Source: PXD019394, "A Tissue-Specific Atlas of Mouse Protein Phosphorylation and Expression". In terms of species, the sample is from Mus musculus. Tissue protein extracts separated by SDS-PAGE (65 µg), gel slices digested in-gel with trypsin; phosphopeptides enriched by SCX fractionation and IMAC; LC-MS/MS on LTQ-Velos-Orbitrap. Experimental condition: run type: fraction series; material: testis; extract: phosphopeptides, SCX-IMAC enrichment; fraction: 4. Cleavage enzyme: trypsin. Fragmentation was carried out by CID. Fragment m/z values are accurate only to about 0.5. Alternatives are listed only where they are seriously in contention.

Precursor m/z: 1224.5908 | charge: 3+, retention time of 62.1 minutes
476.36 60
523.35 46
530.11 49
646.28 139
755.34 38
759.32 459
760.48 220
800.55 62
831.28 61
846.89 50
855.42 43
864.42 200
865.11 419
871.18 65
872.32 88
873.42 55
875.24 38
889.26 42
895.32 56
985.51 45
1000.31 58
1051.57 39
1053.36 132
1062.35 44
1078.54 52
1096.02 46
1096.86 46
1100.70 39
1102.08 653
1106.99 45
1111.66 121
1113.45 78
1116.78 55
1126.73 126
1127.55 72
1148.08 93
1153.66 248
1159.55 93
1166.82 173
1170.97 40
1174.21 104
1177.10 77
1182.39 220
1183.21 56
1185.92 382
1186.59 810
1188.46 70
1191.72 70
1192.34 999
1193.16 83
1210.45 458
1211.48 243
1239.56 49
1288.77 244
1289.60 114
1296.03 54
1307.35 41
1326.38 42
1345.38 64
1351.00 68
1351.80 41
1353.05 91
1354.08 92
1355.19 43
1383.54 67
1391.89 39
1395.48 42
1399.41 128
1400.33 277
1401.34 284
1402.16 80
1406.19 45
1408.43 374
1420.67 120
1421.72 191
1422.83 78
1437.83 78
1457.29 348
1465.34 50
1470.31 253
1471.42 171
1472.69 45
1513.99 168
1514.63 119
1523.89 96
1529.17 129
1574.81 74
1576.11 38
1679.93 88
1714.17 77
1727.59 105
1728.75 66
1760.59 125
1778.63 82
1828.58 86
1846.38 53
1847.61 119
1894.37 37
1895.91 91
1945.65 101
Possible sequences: {"SGSC(+57.02)SS(+79.97)PQPKPNYPPLS(+79.97)PPLPLPQLLPSVTEAR": 0.35, "SGS(+79.97)C(+57.02)SSPQPKPNYPPLS(+79.97)PPLPLPQLLPSVTEAR": 0.25, "S(+79.97)GSC(+57.02)SSPQPKPNYPPLS(+79.97)PPLPLPQLLPSVTEAR": 0.20, "SGSC(+57.02)S(+79.97)SPQPKPNYPPLS(+79.97)PPLPLPQLLPSVTEAR": 0.15}
Positional isomers that this scan does not fully resolve.
Species: Mus musculus; Neutral mass: 3670.751 Da
Explained peaks under the best match:
b6+: 646.28
y7+: 759.32
y7+ M+1: 760.48
y16++: 864.42
b8+: 871.18
y8+: 872.32
y8+ M+1: 873.42
b16++: 889.26
y9+: 985.51
y19++: 1053.36
y20++: 1102.08
y10+: 1113.45
b20++: 1126.73
b22-H3PO4++: 1182.39
precursor-H3PO4+++: 1192.34
y11+: 1210.45
y11+ M+1: 1211.48
y23-H3PO4++: 1239.56
y23++: 1288.77
b12+: 1307.35
y24++: 1353.05
b25++: 1400.33
y25++: 1401.34
b26-H3PO4++: 1408.43
y13+: 1420.67
b26++: 1457.29
b13+: 1470.31
b13+ M+1: 1471.42
y27++: 1513.99